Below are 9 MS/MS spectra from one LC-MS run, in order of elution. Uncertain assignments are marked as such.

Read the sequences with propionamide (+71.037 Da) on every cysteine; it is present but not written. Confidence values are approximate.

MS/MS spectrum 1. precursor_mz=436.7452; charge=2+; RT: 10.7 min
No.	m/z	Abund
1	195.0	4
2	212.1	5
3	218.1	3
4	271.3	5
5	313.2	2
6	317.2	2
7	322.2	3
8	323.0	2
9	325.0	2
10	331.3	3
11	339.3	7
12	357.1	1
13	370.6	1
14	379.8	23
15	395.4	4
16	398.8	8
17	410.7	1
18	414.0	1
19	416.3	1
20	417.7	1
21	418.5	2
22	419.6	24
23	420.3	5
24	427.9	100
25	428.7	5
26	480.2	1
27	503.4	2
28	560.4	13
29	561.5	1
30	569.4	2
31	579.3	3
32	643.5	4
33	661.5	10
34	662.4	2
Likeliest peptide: not identified
Neutral mass: 871.476 Da

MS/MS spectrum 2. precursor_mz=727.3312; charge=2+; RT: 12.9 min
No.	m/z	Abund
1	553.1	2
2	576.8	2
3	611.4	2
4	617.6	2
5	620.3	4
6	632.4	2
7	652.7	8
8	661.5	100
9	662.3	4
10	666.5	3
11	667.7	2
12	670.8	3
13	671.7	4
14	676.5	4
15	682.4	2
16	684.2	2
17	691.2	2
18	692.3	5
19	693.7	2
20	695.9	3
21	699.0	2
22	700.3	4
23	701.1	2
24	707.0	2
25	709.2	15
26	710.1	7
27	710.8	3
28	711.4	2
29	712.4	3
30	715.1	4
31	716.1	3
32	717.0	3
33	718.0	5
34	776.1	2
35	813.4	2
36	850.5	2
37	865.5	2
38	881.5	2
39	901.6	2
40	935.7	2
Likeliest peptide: no reliable match
Neutral mass: 1452.648 Da

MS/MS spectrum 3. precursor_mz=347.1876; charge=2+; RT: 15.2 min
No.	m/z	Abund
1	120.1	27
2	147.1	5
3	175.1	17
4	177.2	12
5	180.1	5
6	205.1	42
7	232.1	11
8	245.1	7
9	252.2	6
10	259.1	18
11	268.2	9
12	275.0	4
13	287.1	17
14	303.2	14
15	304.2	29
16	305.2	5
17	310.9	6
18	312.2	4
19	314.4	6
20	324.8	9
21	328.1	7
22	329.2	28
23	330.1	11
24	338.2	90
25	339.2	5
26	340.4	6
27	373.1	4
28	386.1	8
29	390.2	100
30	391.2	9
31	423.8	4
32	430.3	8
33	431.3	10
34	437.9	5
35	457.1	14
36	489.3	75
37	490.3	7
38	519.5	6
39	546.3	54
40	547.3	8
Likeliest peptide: FGGLSGR
Match probability: 35%
Neutral mass: 692.361 Da
Ions assigned: y1 = 175.1 | y2 = 232.1 | y5 = 489.3 | y6 = 546.3 | b2 = 205.1 | a2 = 177.2 | parent-18^2 = 338.2 | y5 isotope = 490.3 | y6 isotope = 547.3

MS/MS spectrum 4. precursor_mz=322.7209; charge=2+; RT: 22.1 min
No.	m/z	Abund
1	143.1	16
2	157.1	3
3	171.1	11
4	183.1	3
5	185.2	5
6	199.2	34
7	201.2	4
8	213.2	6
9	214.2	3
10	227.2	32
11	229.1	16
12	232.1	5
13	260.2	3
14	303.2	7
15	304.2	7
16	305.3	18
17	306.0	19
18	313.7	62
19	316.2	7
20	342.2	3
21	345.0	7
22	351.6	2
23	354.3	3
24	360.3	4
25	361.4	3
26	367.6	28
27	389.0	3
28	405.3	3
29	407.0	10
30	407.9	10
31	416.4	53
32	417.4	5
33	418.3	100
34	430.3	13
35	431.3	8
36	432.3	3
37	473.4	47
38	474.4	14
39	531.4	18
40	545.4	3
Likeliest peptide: no reliable match
Neutral mass: 643.427 Da

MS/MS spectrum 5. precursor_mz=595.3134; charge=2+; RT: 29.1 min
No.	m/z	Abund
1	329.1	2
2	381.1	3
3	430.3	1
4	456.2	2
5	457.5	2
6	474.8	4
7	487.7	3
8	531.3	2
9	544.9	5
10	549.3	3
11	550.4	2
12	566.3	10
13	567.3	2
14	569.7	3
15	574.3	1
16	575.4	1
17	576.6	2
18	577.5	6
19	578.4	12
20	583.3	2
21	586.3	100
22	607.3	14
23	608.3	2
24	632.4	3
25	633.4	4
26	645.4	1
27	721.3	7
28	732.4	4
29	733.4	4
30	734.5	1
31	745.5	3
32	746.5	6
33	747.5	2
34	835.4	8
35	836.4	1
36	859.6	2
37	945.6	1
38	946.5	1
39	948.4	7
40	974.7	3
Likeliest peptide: QLLNNPEYAK
Match probability: 95%
Share of listed intensity explained: 66% | Neutral mass: 1188.612 Da
Ions assigned: y3 = 381.1 | y5 = 607.3 | y6 = 721.3 | y7 = 835.4 | y8 = 948.4 | y8^2 = 474.8 | b5 = 583.3 | b5-17 = 566.3 | parent-18^2 = 586.3 | b5-17 isotope = 567.3 | y5 isotope = 608.3 | y7 isotope = 836.4

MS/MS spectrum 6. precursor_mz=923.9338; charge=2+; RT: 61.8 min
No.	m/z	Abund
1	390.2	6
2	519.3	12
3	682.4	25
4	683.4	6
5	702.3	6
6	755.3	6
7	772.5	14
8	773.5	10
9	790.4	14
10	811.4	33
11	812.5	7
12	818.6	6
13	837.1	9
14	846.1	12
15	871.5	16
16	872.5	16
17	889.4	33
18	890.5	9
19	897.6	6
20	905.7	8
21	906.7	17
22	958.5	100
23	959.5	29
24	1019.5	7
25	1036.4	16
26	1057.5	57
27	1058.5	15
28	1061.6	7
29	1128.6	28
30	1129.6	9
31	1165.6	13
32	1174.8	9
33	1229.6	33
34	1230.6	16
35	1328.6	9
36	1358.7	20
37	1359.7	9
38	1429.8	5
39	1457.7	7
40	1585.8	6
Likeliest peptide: not identified
Neutral mass: 1845.853 Da

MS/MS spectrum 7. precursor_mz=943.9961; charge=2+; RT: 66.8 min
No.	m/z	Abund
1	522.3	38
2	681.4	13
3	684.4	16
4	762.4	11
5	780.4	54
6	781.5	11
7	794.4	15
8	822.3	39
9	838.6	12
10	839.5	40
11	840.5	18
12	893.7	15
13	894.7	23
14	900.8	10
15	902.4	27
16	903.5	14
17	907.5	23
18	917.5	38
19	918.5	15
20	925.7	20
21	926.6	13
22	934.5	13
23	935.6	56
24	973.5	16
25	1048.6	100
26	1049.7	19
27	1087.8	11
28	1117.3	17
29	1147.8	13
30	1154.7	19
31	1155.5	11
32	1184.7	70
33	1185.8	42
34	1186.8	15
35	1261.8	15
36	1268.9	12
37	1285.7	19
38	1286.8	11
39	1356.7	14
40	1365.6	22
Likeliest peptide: not identified
Neutral mass: 1885.978 Da

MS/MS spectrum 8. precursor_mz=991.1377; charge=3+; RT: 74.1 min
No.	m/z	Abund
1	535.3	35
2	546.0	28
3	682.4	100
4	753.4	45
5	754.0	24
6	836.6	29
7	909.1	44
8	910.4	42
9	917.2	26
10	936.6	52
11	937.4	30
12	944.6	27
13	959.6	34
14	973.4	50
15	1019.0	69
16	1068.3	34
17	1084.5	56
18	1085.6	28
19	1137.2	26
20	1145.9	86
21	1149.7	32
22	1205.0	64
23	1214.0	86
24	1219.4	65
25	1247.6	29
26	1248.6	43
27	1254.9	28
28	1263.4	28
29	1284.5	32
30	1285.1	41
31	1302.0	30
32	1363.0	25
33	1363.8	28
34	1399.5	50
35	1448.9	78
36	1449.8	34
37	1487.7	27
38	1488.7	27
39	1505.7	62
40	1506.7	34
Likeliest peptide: none found
Neutral mass: 2970.391 Da

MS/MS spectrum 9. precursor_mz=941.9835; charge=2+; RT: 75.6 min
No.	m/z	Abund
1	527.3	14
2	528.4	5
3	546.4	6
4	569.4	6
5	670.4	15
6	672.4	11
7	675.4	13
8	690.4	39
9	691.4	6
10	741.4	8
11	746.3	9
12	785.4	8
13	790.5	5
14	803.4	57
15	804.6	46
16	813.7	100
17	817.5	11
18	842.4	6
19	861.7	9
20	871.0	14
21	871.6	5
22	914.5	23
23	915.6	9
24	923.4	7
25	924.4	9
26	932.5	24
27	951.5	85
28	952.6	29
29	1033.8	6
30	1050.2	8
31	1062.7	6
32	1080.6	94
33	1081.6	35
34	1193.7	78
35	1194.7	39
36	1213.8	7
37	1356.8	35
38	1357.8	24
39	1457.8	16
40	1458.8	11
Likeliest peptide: unidentified
Neutral mass: 1881.952 Da

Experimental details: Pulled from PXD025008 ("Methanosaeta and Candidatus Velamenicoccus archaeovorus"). Conditions of this sample: run type: fraction series; organism: Methanosaeta and Candidatus Velamenicoccus archaeovorus (enrichment culture); material: cells; medium: methanogenic medium with limonene as carbon source; extract: 10 000 S pellet (10kS cells); fraction: gel slice 02. The peptides result from digestion with trypsin. Setup: LTQ Orbitrap Velos, CID. Fragment tolerance: 0.5 m/z.